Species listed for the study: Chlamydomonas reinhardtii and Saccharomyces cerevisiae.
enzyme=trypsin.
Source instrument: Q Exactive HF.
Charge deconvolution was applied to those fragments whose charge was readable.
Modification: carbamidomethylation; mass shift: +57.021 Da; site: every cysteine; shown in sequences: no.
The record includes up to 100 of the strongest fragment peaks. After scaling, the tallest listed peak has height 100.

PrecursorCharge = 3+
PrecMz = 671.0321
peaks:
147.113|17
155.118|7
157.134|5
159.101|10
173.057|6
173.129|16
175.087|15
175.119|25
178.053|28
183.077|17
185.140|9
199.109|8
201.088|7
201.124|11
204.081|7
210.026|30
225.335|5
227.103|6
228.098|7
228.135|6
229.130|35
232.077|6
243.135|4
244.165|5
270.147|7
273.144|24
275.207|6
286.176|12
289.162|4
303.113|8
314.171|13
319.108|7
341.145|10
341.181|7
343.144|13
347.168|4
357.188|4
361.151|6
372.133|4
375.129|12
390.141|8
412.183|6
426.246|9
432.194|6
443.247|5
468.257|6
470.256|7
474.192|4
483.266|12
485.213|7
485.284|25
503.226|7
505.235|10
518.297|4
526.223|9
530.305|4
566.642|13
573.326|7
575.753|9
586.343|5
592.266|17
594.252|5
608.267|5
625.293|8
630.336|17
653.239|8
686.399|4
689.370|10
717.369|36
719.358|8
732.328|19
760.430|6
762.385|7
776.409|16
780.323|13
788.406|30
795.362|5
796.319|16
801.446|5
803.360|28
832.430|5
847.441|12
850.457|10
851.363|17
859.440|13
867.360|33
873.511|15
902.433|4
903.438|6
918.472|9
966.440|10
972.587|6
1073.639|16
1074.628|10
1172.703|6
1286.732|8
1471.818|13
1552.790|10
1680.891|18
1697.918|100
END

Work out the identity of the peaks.
147.113 = y1, 275.207 = y2, 518.297 = y4, 760.430 = y6, 873.511 = y7, 972.587 = y8, 1073.639 = y9, 1172.703 = y10, 1286.732 = y11, 1471.818 = y13, 1697.918 = y15, 566.642 = y15+++, 201.088 = b2, 314.171 = b3, 1680.891 = y15-NH3, 183.077 = b2-H2O, 286.176 = a3, 341.145 = internal PEN, 357.188 = internal NKN, 412.183 = internal PENA, 526.223 = internal PENAN, 625.293 = internal PENANV

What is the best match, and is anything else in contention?
(ac)-SAIPENANVTVLNKNEKK 0.99